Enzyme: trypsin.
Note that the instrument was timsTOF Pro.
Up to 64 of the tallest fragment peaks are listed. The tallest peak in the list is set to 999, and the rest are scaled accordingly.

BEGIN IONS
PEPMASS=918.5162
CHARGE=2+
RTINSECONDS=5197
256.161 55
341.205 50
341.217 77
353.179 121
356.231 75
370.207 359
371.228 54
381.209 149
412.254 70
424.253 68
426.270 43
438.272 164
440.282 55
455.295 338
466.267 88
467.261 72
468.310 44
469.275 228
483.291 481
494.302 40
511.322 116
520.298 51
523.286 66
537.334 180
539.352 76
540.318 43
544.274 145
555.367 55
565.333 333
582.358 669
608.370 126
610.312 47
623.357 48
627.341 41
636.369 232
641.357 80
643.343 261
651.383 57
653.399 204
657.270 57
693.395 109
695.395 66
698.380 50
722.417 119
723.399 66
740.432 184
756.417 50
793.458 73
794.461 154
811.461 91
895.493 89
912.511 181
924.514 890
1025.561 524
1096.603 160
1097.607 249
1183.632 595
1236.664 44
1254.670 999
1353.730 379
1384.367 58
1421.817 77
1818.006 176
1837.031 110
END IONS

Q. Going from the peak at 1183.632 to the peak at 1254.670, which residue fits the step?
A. Gap: 71.038 | Match: alanine (A) | Residue mass: 71.037

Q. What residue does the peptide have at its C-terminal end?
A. Lysine, symbol K.

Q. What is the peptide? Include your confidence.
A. AALNLVASATPAIVYSFK
Certainty: almost certain, 99%

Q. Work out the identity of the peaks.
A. 1254.670: y(12)+; 924.514: y(8)+; 582.358: b(6)+; 1183.632: y(11)+; 1025.561: y(9)+; 483.291: b(5)+; 1353.730: y(13)+; 370.207: b(4)+; 455.295: a(5)+; 565.333: b(6)-NH3+; 643.343: y(5)+; 636.369: b(7)-NH3+; 653.399: b(7)+; 740.432: b(8)+; 912.511: b(10)+; 1096.603: y(10)+; 381.209: y(3)+; 544.274: y(4)+; 353.179: b(4)-NH3+; 722.417: b(8)-H2O+; 811.461: b(9)+; 895.493: b(10)-NH3+; 466.267: b(5)-NH3+; 341.217: int(LNL); 793.458: b(9)-H2O+; 412.254: int(ALNL); 723.399: b(8)-NH3+; 440.282: int(LNLV); 256.161: b(3)+; 371.228: int(LVAS); 1236.664: y(12)-H2O+

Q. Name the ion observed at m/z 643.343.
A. For m/z 643.343, the assignment is y(5)+: the last 5 residues (VYSFK), charge 1+.

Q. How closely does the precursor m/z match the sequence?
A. The theoretical m/z is 918.5169, which gives an error of -0.8 ppm.

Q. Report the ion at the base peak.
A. The identity of the m/z 1254.670 peak is y(12)+: the last 12 residues (ASATPAIVYSFK), charge 1+.